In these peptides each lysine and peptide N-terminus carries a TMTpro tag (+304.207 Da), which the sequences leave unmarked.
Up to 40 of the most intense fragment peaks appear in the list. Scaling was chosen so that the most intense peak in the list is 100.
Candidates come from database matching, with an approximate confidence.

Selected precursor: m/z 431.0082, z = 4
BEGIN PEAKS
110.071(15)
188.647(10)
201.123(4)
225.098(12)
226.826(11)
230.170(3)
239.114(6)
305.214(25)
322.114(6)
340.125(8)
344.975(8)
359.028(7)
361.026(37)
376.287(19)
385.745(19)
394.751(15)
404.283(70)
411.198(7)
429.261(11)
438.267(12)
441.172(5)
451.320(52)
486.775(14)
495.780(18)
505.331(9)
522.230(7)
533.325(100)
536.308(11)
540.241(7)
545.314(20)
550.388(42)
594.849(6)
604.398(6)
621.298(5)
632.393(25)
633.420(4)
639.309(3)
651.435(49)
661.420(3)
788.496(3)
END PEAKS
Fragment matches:
y1	451.32
y2	550.39
y3	651.44
y4	788.50
y4++	394.75
y5++	438.27
y6++	495.78
y7++	545.31
y8++	594.85
b1	404.28
b2	533.33
b3	632.39
y3-H2O	633.42
y4-H2O++	385.75
y5-H2O++	429.26
y6-H2O++	486.78
y7-H2O++	536.31
a1	376.29
a2	505.33
a3	604.40
internal-TV	201.12
internal-SH	225.10
internal-HT	239.11
internal-DSH-H2O	322.11
internal-DSH	340.13
internal-DSHT	441.17
immonium H	110.07
tag ion	305.21
Ranking:
* VEVVDSHTVK (99%)
Modified residues: only the fixed ones | Molecular formula: C64[13C]14H131N15[15N]4O23 | Calculated monoisotopic mass: 1720.0016 Da | Mass error: +1.2 ppm | Matched intensity: 84% | Bonds covered: 9 of 9 | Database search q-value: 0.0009 | Observed mass: 1720.004 Da

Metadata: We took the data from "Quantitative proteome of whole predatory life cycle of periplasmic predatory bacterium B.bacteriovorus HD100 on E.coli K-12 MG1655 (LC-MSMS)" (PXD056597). Organism: Bdellovibrio bacteriovorus HD100. Sample conditions: strain: HD100 and K-12 MG1655; material: cell pellet; genotype: wild type; medium: Ca/HEPES buffer. The peptides come from proteins digested with trypsin. The mass spectrometer was Orbitrap Fusion Lumos.